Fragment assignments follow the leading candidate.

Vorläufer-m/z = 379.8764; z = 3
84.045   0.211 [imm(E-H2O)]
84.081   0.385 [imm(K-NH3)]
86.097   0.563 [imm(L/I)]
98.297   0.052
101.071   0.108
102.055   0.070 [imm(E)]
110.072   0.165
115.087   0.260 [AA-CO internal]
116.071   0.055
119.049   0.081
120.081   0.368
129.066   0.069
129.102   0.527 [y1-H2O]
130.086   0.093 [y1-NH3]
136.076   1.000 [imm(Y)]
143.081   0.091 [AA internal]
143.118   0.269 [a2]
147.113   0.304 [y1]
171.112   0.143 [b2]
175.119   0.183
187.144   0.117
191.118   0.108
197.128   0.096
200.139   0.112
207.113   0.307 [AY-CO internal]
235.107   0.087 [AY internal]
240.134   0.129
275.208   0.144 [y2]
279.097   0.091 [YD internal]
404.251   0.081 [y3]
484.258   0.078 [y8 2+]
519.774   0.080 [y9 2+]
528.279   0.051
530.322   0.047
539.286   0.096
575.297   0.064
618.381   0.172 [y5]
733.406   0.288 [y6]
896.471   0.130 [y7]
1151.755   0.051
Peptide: VAAYDTIEKK (prob. 0.99)
Chemical formula: C51H84N12O17
Theoretical neutral mass: 1136.6077 Da
Error: -0.3 ppm
Explained intensity: 73%
Cleavages seen: 8 of 9
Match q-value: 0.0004

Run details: The biological material was derived from Arabidopsis thaliana. Experimental condition: material: seedlings; time: 14 days; extract: anti-GFP co-immunoprecipitate. Proteolytic enzyme: trypsin. The experiment used Q Exactive as its mass spectrometer. Fragment peaks have been charge-reduced to 1+ wherever their charge could be determined.